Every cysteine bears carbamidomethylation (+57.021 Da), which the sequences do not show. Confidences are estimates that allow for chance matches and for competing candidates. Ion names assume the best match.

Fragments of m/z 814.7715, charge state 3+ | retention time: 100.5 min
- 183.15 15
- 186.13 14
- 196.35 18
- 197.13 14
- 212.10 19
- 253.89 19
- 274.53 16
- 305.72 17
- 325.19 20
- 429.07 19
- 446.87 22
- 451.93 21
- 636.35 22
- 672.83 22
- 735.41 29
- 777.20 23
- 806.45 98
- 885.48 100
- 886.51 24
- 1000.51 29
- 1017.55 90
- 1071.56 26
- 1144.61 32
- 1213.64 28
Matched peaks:
mz,ion
885.48,y7
1000.51,y8
1213.64,y10
636.35,b6
735.41,b7
806.45,b8
1017.55,b10
212.10,internal PN
325.19,internal PNL
Possible identities:
- SAINHIVAPNLVNVDPNLLWDK, probability 90%
Modifications: none
Theoretical neutral mass: 2441.3067 Da
Cleavages seen: 7 of 21
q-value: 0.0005
Source protein: Ubiquitin carboxyl-terminal hydrolase 7 (UBP7, P40453)
Location: 343-364
Measured neutral mass: 2441.293 Da
Stretches of unproven order: S1-I6, P9-N10, L11-V12, N13-V14, P16-K22

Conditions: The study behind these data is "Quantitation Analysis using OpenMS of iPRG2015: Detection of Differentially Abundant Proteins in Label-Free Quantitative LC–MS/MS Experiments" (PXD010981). Sample species: Saccharomyces cerevisiae. Experimental condition: strain: S288c (ATCC 204508); material: tryptic digest of whole cells with spiked-in protein digests; spike-in mixture: sample 1. Protease for the digest: trypsin. How were the spectra acquired? On Q Exactive, using HCD.